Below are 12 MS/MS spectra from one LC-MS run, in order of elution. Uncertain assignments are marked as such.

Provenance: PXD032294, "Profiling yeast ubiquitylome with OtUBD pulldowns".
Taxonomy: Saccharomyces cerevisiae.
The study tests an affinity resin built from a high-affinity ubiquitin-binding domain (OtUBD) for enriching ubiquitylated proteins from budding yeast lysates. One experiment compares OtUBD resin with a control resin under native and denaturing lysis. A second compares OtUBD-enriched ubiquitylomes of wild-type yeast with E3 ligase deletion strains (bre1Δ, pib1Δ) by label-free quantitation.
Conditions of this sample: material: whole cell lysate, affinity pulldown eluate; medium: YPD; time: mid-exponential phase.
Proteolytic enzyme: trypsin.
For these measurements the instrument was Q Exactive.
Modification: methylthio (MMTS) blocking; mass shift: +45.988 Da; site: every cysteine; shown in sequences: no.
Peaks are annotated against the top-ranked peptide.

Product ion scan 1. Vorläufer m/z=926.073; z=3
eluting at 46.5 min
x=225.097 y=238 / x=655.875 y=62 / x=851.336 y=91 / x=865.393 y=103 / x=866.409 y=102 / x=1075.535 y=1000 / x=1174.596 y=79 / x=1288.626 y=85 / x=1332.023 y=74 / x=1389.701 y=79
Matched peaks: [(865.393, "y9"), (1075.535, "y11"), (1174.596, "y12"), (1288.626, "y13"), (1389.701, "y14"), (225.097, "b2"), (851.336, "b15(2+)")]
Possible identities:
1. HSDSYSDNETNHTNVPISSTGGTNNK	60%

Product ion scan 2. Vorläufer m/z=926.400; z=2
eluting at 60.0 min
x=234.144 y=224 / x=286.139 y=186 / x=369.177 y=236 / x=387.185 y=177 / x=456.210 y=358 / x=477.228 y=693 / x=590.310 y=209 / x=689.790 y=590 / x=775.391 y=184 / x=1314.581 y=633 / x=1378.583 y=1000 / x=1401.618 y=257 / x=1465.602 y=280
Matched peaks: [(234.144, "y2"), (477.228, "y4"), (590.310, "y5"), (775.391, "y7"), (1378.583, "y12"), (689.790, "y12(2+)"), (1465.602, "y13"), (286.139, "b3"), (387.185, "b4"), (1314.581, "y12-CH4SO"), (369.177, "b4-H2O"), (456.210, "b5-H2O")]
Possible identities:
1. GDLTSPDDM[Oxidation]ENAINESK	90%
Mods: oxidation on M9 | Calculated mass: 1850.7840 Da | Bond coverage: 7 of 16 | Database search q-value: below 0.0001 | Species: Saccharomyces cerevisiae | Stretches of unproven order: G1-L3, P6-E10, N11-A12, N14-E15, S16-K17

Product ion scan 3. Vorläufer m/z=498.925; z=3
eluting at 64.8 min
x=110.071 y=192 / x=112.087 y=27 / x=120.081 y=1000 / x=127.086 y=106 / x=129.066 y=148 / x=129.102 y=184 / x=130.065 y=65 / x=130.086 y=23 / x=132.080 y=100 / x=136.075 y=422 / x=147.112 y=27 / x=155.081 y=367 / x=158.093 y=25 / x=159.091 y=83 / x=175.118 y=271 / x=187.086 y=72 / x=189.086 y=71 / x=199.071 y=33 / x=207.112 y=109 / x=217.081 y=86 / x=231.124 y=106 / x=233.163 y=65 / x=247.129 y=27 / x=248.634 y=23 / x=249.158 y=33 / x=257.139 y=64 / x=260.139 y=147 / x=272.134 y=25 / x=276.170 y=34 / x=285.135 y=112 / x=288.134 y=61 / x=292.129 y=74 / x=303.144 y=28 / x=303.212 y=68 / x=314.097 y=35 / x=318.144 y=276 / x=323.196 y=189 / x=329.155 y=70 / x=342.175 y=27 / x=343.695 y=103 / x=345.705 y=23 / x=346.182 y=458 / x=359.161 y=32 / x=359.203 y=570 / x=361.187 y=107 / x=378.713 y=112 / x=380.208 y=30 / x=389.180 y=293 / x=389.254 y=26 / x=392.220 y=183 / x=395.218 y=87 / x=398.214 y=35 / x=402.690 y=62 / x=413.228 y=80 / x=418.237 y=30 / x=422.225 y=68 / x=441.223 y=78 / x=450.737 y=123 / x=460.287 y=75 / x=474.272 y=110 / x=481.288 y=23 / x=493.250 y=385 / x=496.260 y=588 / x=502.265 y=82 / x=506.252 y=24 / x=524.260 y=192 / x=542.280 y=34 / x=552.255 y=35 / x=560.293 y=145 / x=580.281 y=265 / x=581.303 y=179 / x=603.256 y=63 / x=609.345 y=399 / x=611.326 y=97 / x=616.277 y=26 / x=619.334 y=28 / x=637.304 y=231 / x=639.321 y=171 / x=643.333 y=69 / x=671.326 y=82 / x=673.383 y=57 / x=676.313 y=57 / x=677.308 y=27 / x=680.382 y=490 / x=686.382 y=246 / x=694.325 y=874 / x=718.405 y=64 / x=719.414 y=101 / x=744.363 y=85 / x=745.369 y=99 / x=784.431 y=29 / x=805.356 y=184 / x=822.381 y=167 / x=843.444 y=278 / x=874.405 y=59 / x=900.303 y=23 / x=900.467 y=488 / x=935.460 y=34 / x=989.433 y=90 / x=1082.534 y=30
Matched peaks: [(175.118, "y1"), (346.182, "y3"), (493.250, "y4"), (247.129, "y4(2+)"), (580.281, "y5"), (637.304, "y6"), (694.325, "y7"), (822.381, "y8"), (935.460, "y9"), (1082.534, "y10"), (276.170, "b2"), (413.228, "b3"), (560.293, "b4"), (673.383, "b5"), (158.093, "y1-NH3"), (272.134, "y2-NH3"), (329.155, "y3-NH3"), (676.313, "y7-H2O"), (805.356, "y8-NH3"), (402.690, "y8-H2O(2+)"), (395.218, "b3-H2O"), (542.280, "b4-H2O"), (392.220, "b6-H2O(2+)"), (292.129, "GSF internal"), (110.071, "imm H"), (112.087, "imm R-NH3"), (120.081, "imm F")]
Possible identities:
1. FKHFIQGGSFGNR	99%
Mods: none | Calculated mass: 1493.7528 Da | Bond coverage: 10 of 12 | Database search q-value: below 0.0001 | Stretches of unproven order: F1-K2, G11-N12

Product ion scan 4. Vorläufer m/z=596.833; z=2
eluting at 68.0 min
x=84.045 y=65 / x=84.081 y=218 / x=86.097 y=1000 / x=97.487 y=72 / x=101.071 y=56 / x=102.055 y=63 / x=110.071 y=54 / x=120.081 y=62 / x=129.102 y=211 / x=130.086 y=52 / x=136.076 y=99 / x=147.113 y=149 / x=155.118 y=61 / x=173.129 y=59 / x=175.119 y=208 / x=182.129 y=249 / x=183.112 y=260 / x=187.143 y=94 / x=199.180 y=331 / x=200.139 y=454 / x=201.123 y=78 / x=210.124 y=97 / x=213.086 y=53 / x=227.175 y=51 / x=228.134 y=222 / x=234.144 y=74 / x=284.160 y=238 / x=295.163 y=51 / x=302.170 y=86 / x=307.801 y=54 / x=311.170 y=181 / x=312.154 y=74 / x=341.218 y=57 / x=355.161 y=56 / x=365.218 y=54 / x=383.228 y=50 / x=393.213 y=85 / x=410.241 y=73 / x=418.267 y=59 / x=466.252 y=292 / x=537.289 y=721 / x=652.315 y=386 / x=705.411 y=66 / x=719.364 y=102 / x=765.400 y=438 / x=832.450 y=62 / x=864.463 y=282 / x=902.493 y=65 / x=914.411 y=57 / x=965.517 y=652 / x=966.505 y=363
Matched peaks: [(147.113, "y1"), (234.144, "y2"), (418.267, "y4"), (705.411, "y7"), (966.505, "y9"), (227.175, "b2"), (341.218, "b3"), (129.102, "y1-H2O"), (130.086, "y1-NH3"), (902.493, "y9-CH4SO"), (199.180, "a2"), (84.081, "imm K-NH3"), (86.097, "imm L/I")]
Possible identities:
1. ILNM[Oxidation]STVALSK	99%
Mods: oxidation on M4 | Calculated mass: 1191.6533 Da | Bond coverage: 6 of 10 | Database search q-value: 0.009 | Species: Saccharomyces cerevisiae | Stretches of unproven order: S5-V7, A8-L9

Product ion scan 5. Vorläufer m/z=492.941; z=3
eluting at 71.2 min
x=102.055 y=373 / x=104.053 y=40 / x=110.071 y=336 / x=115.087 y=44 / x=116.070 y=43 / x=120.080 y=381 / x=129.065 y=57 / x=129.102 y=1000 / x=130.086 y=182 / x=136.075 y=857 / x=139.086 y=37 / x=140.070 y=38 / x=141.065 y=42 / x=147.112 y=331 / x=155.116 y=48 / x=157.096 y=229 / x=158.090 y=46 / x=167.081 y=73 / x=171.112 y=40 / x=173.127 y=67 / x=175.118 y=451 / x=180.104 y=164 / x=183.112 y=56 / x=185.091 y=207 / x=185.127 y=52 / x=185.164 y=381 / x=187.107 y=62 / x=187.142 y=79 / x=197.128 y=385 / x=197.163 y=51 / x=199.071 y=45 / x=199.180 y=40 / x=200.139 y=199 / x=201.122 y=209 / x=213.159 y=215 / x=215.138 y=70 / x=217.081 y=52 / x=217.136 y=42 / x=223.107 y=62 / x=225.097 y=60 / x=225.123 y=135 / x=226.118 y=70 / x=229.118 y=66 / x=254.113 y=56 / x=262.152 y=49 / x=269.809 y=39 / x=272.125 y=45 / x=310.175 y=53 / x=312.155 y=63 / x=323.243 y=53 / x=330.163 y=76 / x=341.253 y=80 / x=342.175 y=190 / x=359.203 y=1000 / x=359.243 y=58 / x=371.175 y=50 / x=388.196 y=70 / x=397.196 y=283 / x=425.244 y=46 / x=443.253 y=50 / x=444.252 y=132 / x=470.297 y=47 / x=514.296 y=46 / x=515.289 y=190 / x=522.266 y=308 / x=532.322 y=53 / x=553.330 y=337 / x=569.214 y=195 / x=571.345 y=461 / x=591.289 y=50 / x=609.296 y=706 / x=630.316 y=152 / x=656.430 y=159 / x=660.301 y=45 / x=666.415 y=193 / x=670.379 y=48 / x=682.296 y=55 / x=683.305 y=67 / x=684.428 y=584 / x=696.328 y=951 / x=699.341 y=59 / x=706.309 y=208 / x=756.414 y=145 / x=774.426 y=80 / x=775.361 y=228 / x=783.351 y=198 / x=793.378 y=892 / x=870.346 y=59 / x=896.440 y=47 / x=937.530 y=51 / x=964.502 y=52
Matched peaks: [(175.118, "y1"), (262.152, "y2"), (359.203, "y3"), (180.104, "y3(2+)"), (522.266, "y4"), (609.296, "y5"), (696.328, "y6"), (793.378, "y7"), (397.196, "y7(2+)"), (341.253, "b3"), (470.297, "b4"), (571.345, "b5"), (684.428, "b6"), (158.090, "y1-NH3"), (342.175, "y3-NH3"), (591.289, "y5-H2O"), (775.361, "y7-H2O"), (323.243, "b3-H2O"), (553.330, "b5-H2O"), (666.415, "b6-H2O"), (937.530, "b9-H2O"), (656.430, "a6"), (157.096, "PS-CO internal"), (167.081, "PS-H2O internal"), (185.091, "PS internal"), (185.164, "LV-CO internal"), (187.142, "TL-CO internal"), (197.128, "TL-H2O internal"), (201.122, "VE-CO internal"), (213.159, "LV internal"), (215.138, "TL internal"), (229.118, "VE internal"), (254.113, "PSS-H2O internal"), (272.125, "PSS internal"), (312.155, "VET-H2O internal"), (330.163, "VET internal"), (102.055, "imm E"), (136.075, "imm Y")]
Possible identities:
1. KLVETLPSSYPSR	99%
Mods: none | Calculated mass: 1475.7984 Da | Bond coverage: 10 of 12 | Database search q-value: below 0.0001 | Species: Saccharomyces cerevisiae | Stretches of unproven order: K1-V3

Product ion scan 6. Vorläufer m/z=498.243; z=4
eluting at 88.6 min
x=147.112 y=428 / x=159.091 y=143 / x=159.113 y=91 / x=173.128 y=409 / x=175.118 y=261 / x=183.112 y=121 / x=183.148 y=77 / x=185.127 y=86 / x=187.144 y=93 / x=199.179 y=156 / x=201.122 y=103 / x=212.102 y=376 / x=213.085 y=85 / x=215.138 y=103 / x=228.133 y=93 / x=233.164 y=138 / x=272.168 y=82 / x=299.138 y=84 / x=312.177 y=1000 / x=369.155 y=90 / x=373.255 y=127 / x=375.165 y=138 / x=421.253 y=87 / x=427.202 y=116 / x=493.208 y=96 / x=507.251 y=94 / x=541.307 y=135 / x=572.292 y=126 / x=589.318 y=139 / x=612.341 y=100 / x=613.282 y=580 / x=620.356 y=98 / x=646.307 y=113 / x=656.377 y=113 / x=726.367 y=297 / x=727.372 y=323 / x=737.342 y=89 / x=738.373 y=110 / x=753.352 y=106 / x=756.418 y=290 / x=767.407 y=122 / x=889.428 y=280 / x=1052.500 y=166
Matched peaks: [(175.118, "y1"), (312.177, "y2"), (427.202, "y3"), (613.282, "y4"), (726.367, "y5"), (889.428, "y6"), (1052.500, "y7"), (541.307, "b5"), (612.341, "b6"), (727.372, "b7"), (212.102, "PN internal"), (213.085, "DP internal"), (228.133, "LN internal"), (375.165, "PNY internal"), (159.091, "imm W")]
Possible identities:
1. KLNQGADPNYYIWDHR	99%
Mods: none | Calculated mass: 1988.9493 Da | Bond coverage: 10 of 15 | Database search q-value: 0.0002 | Species: Saccharomyces cerevisiae | Stretches of unproven order: K1-G5, P8-N9

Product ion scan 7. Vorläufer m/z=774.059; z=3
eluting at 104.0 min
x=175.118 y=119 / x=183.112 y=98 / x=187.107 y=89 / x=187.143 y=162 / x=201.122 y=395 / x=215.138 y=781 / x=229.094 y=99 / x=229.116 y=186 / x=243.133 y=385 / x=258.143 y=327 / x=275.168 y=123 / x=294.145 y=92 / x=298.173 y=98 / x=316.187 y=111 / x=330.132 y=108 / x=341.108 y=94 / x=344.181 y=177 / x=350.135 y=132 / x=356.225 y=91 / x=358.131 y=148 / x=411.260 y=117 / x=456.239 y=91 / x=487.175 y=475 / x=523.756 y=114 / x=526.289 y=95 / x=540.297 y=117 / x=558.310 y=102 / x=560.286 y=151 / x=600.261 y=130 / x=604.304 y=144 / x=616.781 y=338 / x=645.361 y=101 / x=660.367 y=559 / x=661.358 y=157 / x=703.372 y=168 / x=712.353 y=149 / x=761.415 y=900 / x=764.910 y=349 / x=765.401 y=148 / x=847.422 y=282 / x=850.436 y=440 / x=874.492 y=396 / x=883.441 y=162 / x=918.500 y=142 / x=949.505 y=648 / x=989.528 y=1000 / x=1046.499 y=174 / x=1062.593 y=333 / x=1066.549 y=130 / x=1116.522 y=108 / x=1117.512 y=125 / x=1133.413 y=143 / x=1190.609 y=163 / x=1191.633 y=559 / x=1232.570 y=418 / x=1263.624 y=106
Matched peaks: [(275.168, "y2"), (660.367, "y6"), (761.415, "y7"), (874.492, "y8"), (989.528, "y9"), (356.225, "b3"), (883.441, "b8"), (1046.499, "b9"), (523.756, "b9(2+)"), (1232.570, "b11"), (616.781, "b11(2+)"), (258.143, "y2-NH3"), (350.135, "YAD internal")]
Possible identities:
1. NKLHDAGFYADVDLTGNTLQK	90%
Mods: none | Calculated mass: 2319.1495 Da | Bond coverage: 9 of 20 | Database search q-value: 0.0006 | Species: Saccharomyces cerevisiae | Stretches of unproven order: N1-L3, H4-F8, A10-D11, G16-L19, Q20-K21

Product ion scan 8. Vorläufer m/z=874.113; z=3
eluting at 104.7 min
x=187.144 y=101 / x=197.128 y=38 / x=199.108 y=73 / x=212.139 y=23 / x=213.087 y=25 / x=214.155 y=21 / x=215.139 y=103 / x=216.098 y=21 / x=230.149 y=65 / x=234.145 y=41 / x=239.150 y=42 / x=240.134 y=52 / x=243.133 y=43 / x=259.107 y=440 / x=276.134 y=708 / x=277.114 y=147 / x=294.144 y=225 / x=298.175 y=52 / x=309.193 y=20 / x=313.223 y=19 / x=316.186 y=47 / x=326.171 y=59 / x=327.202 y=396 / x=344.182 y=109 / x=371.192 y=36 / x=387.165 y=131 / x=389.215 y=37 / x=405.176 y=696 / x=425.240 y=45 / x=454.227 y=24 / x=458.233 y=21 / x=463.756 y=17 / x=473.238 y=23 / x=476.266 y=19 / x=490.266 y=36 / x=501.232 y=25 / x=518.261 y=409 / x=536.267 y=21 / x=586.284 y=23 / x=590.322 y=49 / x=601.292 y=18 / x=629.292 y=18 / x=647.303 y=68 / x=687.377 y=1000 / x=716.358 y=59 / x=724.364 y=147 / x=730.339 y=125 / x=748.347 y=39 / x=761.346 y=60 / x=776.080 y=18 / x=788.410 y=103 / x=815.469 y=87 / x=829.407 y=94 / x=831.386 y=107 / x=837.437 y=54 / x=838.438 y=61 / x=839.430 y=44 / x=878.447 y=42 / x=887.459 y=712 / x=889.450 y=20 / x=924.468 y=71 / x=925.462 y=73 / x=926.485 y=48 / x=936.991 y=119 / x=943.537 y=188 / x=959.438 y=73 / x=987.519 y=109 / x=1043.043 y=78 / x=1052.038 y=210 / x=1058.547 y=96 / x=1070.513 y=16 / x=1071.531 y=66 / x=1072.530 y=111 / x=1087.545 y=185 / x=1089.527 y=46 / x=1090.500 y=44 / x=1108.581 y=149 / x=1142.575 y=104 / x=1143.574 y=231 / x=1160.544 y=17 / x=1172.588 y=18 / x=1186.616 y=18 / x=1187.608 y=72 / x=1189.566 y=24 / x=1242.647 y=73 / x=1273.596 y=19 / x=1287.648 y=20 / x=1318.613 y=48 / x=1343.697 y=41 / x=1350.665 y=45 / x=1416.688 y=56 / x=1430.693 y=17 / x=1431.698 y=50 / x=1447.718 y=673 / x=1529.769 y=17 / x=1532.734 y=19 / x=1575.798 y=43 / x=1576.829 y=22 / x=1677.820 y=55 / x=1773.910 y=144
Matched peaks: [(590.322, "y6"), (687.377, "y7"), (815.469, "y8"), (943.537, "y9"), (1058.547, "y10"), (1187.608, "y11"), (1350.665, "y12"), (1447.718, "y13"), (724.364, "y13(2+)"), (1575.798, "y14"), (788.410, "y14(2+)"), (1773.910, "y16"), (887.459, "y16(2+)"), (936.991, "y17(2+)"), (987.519, "y18(2+)"), (1052.038, "y19(2+)"), (1108.581, "y20(2+)"), (277.114, "b2"), (405.176, "b3"), (518.261, "b4"), (647.303, "b5"), (748.347, "b6"), (1677.820, "b14"), (463.756, "y9-NH3(2+)"), (1430.693, "y13-NH3"), (878.447, "y16-H2O(2+)"), (1043.043, "y19-H2O(2+)"), (259.107, "b2-H2O"), (387.165, "b3-H2O"), (501.232, "b4-NH3"), (629.292, "b5-H2O"), (730.339, "b6-H2O"), (829.407, "b7-H2O"), (1416.688, "b12-NH3"), (490.266, "a4"), (197.128, "VP internal"), (199.108, "PT internal"), (212.139, "TK-H2O internal"), (215.139, "IE-CO internal"), (230.149, "TK internal"), (243.133, "IE internal"), (276.134, "FQ internal"), (298.175, "TVP internal"), (309.193, "PTK-H2O internal"), (326.171, "IET-H2O internal"), (327.202, "PTK internal"), (344.182, "IET internal"), (371.192, "QIE internal"), (389.215, "FQI internal"), (716.358, "PTKPYE internal"), (761.346, "PYEDQK internal")]
Possible identities:
1. [Acetyl]-SFQIETVPTKPYEDQKPGTSGLR	99%
Mods: acetylation on the N-terminus | Calculated mass: 2619.3180 Da | Bond coverage: 15 of 22 | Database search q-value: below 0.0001 | Species: Saccharomyces cerevisiae | Stretches of unproven order: S1-F2, P8-T9, G18-R23

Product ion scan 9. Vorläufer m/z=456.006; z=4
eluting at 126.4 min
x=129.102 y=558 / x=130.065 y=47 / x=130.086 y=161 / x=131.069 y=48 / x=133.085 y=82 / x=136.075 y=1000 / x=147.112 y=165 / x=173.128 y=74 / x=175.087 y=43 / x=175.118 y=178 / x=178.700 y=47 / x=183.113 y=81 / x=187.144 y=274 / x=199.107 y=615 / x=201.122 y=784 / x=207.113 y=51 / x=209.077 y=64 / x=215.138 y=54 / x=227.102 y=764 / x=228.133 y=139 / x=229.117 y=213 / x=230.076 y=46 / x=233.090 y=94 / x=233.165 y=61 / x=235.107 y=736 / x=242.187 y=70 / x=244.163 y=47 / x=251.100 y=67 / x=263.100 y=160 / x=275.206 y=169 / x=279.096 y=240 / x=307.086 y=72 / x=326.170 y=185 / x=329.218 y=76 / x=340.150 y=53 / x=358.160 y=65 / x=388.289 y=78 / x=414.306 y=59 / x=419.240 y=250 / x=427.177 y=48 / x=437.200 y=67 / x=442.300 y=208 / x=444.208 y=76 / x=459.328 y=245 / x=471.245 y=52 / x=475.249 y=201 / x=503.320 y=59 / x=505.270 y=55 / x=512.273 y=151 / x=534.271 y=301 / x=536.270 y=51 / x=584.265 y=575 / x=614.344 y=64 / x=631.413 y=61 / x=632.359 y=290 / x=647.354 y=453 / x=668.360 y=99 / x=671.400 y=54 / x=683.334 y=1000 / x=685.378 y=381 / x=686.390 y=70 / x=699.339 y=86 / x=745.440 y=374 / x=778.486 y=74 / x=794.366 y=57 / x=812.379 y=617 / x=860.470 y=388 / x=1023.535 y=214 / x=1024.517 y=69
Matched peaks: [(147.112, "y1"), (275.206, "y2"), (388.289, "y3"), (503.320, "y4"), (632.359, "y5"), (745.440, "y6"), (860.470, "y7"), (1023.535, "y8"), (512.273, "y8(2+)"), (242.187, "b2"), (329.218, "b3"), (442.300, "b4"), (685.378, "b6"), (129.102, "y1-H2O"), (130.086, "y1-NH3"), (614.344, "y5-H2O"), (668.360, "b6-NH3"), (414.306, "a4"), (340.150, "DLE-H2O internal"), (358.160, "DLE internal"), (444.208, "SLQD internal"), (471.245, "LEDL internal"), (136.075, "imm Y")]
Possible identities:
1. KISLQDIYDLEDLKK	99%
Mods: none | Calculated mass: 1819.9931 Da | Bond coverage: 12 of 14 | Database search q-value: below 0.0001 | Species: Saccharomyces cerevisiae | Stretches of unproven order: K1-I2, Q5-D6

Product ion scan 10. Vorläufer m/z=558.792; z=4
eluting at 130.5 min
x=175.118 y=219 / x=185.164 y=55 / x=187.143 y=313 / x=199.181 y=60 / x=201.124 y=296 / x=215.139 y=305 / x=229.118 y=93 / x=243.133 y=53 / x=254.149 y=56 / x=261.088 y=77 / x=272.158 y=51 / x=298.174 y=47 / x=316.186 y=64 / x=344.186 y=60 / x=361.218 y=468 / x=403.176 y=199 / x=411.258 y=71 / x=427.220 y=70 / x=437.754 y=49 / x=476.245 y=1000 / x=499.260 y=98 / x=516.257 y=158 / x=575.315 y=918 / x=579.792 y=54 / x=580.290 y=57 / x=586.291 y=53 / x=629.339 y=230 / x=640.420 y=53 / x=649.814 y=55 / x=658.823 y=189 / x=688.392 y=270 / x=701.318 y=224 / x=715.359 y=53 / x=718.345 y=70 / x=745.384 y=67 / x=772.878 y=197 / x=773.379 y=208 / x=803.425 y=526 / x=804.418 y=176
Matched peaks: [(175.118, "y1"), (361.218, "y3"), (476.245, "y4"), (575.315, "y5"), (688.392, "y6"), (803.425, "y7"), (499.260, "b4"), (586.291, "b5"), (701.318, "b6"), (579.792, "b10(2+)"), (658.823, "b12(2+)"), (715.359, "b13(2+)"), (772.878, "b14(2+)"), (649.814, "b12-H2O(2+)"), (187.143, "LT-CO internal"), (201.124, "ID-CO internal"), (215.139, "LT internal"), (229.118, "ID internal"), (254.149, "SAI-H2O internal"), (272.158, "SAI internal"), (580.290, "b10(2+)+i"), (773.379, "b14(2+)+i")]
Possible identities:
1. NRIDSDKLTDSAIDIVDSVR	99%
Mods: none | Calculated mass: 2231.1394 Da | Bond coverage: 11 of 19 | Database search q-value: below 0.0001 | Species: Saccharomyces cerevisiae | Stretches of unproven order: N1-D4, K7-D10, S11-A12, S18-V19

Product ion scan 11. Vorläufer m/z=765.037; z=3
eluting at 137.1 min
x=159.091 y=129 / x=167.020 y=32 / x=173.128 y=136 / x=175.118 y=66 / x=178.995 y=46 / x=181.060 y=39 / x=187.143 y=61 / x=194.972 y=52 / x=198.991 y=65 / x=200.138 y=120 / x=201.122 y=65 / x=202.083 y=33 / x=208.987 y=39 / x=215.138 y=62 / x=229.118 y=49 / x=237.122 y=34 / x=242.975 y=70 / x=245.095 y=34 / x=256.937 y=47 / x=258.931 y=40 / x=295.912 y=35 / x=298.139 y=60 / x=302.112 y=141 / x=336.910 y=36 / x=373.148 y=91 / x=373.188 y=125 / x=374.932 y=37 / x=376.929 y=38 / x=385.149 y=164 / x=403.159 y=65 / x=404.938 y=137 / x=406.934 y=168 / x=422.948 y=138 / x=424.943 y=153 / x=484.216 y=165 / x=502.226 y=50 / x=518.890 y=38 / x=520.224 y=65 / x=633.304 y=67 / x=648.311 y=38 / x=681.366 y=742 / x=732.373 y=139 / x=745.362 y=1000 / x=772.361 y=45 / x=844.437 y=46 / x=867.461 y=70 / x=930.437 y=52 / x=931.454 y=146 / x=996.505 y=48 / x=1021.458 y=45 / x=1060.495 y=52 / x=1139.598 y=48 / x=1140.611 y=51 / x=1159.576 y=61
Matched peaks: [(175.118, "y1"), (648.311, "y5"), (745.362, "y6"), (373.188, "y6(2+)"), (844.437, "y7"), (931.454, "y8"), (1060.495, "y9"), (1159.576, "y10"), (996.505, "y17(2+)"), (302.112, "b2"), (403.159, "b3"), (502.226, "b4"), (1021.458, "b8"), (681.366, "y6-CH4SO"), (867.461, "y8-CH4SO"), (385.149, "b3-H2O"), (484.216, "b4-H2O"), (173.128, "TV-CO internal"), (201.122, "TV internal"), (229.118, "VE internal"), (245.095, "PM[Oxidation] internal"), (520.224, "PM[Oxidation]QF internal"), (633.304, "PM[Oxidation]QFL internal"), (732.373, "PM[Oxidation]QFLV internal"), (159.091, "imm W")]
Possible identities:
1. WDTVPM[Oxidation]QFLVESVPQM[Oxidation]TPR	99%
Mods: oxidation on M6 and oxidation on M16 | Calculated mass: 2292.0919 Da | Bond coverage: 11 of 18 | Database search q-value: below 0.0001 | Species: Saccharomyces cerevisiae | Stretches of unproven order: W1-D2, P5-F8, Q15-P18

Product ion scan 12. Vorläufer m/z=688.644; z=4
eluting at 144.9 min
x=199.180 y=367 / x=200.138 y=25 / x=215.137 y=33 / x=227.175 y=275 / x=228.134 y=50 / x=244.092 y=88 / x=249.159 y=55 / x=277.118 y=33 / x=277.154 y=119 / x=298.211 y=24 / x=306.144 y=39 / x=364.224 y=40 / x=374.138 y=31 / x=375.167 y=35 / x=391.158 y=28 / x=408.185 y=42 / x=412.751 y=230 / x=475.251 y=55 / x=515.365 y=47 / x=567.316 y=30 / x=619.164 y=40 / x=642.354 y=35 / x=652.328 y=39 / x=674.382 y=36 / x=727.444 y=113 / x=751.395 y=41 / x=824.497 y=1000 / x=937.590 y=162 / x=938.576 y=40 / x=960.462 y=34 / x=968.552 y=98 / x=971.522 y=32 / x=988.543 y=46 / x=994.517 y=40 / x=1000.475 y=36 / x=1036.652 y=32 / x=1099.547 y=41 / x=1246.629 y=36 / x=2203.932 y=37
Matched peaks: [(515.365, "y4"), (727.444, "y6"), (364.224, "y6(2+)"), (824.497, "y7"), (412.751, "y7(2+)"), (937.590, "y8"), (1036.652, "y9"), (227.175, "b2"), (298.211, "b3"), (200.138, "y3-NH3(2+)"), (199.180, "a2"), (228.134, "QV internal"), (244.092, "DQ internal"), (306.144, "ASF internal"), (391.158, "FGAD internal")]
Possible identities:
1. ILASFVKPNQVFGADQVIPPDVLKR	90%
Mods: none | Calculated mass: 2750.5483 Da | Bond coverage: 7 of 24 | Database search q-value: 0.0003 | Species: Saccharomyces cerevisiae | Stretches of unproven order: S4-Q16, P20-D21, V22-R25